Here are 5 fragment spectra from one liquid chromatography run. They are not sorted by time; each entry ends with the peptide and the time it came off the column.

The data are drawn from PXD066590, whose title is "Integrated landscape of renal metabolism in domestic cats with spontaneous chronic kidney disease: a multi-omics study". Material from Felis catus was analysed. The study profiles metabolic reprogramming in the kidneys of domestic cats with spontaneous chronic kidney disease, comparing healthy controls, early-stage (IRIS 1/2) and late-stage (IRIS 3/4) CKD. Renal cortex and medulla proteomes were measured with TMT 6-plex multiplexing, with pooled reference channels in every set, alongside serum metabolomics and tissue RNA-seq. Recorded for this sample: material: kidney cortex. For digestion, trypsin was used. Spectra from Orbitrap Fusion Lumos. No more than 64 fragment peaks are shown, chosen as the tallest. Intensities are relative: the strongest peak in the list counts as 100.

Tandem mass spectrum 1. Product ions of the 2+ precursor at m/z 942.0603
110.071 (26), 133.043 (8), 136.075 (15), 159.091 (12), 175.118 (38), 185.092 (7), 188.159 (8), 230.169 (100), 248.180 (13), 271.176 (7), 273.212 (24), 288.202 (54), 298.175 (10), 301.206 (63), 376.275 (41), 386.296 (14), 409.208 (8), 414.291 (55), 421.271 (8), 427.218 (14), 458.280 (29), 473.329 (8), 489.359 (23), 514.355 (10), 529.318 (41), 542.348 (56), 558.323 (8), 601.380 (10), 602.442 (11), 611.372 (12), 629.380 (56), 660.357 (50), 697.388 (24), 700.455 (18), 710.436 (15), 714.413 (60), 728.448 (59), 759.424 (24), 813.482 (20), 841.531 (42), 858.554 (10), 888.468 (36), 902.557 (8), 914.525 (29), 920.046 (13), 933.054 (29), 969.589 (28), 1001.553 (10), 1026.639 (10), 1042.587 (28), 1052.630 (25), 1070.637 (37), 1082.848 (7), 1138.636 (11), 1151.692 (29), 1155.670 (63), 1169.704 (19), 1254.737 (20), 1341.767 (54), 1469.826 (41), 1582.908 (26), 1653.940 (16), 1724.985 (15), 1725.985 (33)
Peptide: (+229.16)-ALQSVLQTVPLSELR, probability 99%
Fragment assignments:
175.12  y1
230.17  cleaved tag
271.18  y2-NH3
273.21  a1
288.20  y2
298.18  internal-TVP
301.21  b1
386.30  a2
414.29  b2
427.22  internal-PLSE
514.36  a3
542.35  b3
611.37  b4-H2O
629.38  b4
697.39  y6-NH3
700.46  a5
710.44  b5-H2O
714.41  y6
728.45  b5
813.48  y7
841.53  b6
914.53  y8
933.05  precursor-H2O²⁺
969.59  b7
1042.59  y9
1052.63  b8-H2O
1070.64  b8
1138.64  y10-NH3
1151.69  b9-H2O
1155.67  y10
1169.70  b9
1254.74  y11
1341.77  y12
1469.83  y13
1582.91  y14
Eluted at 148.0 min

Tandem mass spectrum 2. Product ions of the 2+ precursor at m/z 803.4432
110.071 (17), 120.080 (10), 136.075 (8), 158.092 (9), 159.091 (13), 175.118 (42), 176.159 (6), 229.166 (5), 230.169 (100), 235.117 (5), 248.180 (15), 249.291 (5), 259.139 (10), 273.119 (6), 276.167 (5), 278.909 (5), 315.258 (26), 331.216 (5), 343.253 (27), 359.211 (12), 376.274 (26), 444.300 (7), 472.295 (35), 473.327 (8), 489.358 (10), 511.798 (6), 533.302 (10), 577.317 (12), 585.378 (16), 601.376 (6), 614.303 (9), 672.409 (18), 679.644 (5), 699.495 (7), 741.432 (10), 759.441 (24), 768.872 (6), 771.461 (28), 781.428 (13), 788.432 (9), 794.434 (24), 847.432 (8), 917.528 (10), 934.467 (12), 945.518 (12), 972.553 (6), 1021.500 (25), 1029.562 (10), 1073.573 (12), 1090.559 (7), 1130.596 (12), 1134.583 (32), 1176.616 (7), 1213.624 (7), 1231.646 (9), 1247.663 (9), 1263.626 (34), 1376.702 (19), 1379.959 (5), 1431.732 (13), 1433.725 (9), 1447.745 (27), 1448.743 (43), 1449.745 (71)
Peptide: (+229.16)-LELSSWQGTVTR, probability 99%
Fragment assignments:
158.09  y1-NH3
159.09  Imm-W
175.12  y1
230.17  cleaved tag
259.14  y2-NH3
276.17  y2
315.26  a1
343.25  b1
444.30  a2
472.30  b2
533.30  y5
585.38  b3
672.41  b4
741.43  b5-H2O
759.44  b5
794.43  precursor-H2O²⁺
847.43  y7
917.53  a6
934.47  y8
945.52  b6
1021.50  y9
1073.57  b7
1130.60  b8
1134.58  y10
1213.62  b9-H2O
1231.65  b9
1263.63  y11
Eluted at 114.8 min

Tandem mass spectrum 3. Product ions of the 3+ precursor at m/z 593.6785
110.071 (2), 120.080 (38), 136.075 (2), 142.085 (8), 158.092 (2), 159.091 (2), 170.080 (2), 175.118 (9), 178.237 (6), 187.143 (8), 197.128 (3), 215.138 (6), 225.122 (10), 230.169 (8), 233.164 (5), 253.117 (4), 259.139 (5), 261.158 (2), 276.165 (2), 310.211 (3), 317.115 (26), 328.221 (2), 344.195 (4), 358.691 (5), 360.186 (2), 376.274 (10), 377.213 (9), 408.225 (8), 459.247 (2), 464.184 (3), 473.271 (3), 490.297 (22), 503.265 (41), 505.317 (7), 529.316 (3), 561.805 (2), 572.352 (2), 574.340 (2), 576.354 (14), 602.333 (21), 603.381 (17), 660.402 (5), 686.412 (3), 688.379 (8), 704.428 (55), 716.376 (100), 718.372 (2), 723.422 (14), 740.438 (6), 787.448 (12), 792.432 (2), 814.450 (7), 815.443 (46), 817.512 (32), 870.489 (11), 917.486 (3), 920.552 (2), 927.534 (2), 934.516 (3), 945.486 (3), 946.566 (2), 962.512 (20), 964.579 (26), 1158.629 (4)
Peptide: (+229.16)-GTDVNVFITILTTR, probability 99%
Fragment assignments:
120.08  Imm-F
158.09  y1-NH3
175.12  y1
187.14  internal-IT-CO
197.13  internal-IT-H2O
215.14  internal-IT
230.17  cleaved tag
233.16  internal-FI-CO
259.14  y2-NH3
261.16  internal-FI
276.17  y2
310.21  internal-ITI-H2O
328.22  internal-ITI
360.19  y3-NH3
377.21  y3
473.27  y4-NH3
490.30  y4
503.27  b3
574.34  a4
602.33  b4
603.38  y5
686.41  y6-H2O
688.38  a5
704.43  y6
716.38  b5
787.45  a6
815.44  b6
817.51  y7
934.52  a7
945.49  b7-NH3
946.57  y8-H2O
962.51  b7
964.58  y8
1158.63  b9-H2O
Eluted at 156.4 min

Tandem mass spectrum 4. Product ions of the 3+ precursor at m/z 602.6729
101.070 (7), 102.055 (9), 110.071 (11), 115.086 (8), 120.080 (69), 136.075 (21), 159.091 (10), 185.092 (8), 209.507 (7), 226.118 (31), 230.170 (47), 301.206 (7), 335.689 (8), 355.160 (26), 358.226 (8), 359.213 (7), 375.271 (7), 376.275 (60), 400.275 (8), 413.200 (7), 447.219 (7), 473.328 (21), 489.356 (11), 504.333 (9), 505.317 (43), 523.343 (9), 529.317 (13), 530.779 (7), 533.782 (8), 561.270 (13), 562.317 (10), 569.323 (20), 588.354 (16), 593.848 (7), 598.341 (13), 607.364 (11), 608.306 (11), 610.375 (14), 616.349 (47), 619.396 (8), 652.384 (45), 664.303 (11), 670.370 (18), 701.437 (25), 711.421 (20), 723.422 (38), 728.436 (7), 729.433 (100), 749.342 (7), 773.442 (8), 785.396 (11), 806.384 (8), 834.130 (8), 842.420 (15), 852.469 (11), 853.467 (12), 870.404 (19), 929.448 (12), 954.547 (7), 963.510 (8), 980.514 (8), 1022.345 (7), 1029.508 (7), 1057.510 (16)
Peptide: (+229.16)-ELGSLPQEAFEK(+229.16), probability 99%
Fragment assignments:
101.07  Imm-Q
102.06  Imm-E
120.08  Imm-F
226.12  internal-PQ
230.17  cleaved tag
355.16  internal-PQE
359.21  b1
376.28  y1
505.32  y2
529.32  b3
530.78  y7-NH3²⁺
588.35  a4
598.34  b4-H2O
616.35  b4
652.38  y3
701.44  a5
711.42  b5-H2O
723.42  y4
729.43  b5
852.47  y5
853.47  y5+i
954.55  b7
980.51  y6
Eluted at 120.0 min

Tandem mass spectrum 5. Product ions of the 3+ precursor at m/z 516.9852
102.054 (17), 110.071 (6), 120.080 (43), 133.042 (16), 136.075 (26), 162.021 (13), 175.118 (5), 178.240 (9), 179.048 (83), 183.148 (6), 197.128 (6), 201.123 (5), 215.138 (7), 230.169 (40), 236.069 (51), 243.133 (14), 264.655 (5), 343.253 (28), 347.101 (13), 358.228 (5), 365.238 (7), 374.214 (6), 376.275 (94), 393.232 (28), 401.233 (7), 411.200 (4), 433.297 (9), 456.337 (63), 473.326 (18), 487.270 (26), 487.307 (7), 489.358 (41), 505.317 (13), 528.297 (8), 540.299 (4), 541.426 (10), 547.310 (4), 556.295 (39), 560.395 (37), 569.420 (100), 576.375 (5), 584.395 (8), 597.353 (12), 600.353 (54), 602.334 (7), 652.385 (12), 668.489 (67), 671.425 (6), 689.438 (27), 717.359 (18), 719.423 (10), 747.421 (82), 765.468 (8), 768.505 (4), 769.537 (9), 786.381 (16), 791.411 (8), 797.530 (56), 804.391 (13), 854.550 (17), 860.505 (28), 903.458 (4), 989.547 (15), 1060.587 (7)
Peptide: (+229.16)-QELFLEALK(+229.16), probability 99%
Fragment assignments:
102.05  Imm-E
120.08  Imm-F
230.17  cleaved tag
358.23  b1
376.28  y1
487.27  b2
489.36  y2
560.40  y3
600.35  b3
671.43  y4-H2O
689.44  y4
719.42  a4
747.42  b4
860.51  b5
989.55  b6
1060.59  b7
Eluted at 139.8 min